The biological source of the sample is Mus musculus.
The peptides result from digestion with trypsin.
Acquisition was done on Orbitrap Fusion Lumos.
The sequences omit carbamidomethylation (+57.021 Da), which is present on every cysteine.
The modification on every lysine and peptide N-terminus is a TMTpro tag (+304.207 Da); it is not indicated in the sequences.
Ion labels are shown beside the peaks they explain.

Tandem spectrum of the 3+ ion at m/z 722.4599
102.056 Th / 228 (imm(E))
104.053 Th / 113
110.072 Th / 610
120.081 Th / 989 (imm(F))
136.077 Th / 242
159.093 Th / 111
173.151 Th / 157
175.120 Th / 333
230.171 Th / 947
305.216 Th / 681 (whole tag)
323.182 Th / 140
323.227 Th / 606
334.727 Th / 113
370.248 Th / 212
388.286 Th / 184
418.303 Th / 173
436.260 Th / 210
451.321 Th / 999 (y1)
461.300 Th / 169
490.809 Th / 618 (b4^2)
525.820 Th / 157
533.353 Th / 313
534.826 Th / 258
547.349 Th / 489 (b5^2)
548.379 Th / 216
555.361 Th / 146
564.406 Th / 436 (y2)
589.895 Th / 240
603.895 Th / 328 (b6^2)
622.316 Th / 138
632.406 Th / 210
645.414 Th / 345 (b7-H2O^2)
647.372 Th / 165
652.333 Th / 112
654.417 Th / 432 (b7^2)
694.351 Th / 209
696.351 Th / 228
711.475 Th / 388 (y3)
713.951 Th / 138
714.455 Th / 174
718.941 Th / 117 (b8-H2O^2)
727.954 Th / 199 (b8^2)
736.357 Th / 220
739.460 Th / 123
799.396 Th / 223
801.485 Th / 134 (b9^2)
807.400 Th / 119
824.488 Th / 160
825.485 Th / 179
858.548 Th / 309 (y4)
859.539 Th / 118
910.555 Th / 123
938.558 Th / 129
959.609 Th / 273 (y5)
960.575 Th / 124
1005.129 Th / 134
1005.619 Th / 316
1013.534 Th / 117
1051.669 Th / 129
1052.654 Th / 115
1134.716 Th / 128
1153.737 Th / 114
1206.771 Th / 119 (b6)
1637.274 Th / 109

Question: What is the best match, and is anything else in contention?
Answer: GKGELLTFFLK 0.99

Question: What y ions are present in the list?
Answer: y1, y2, y3, y4 and y5.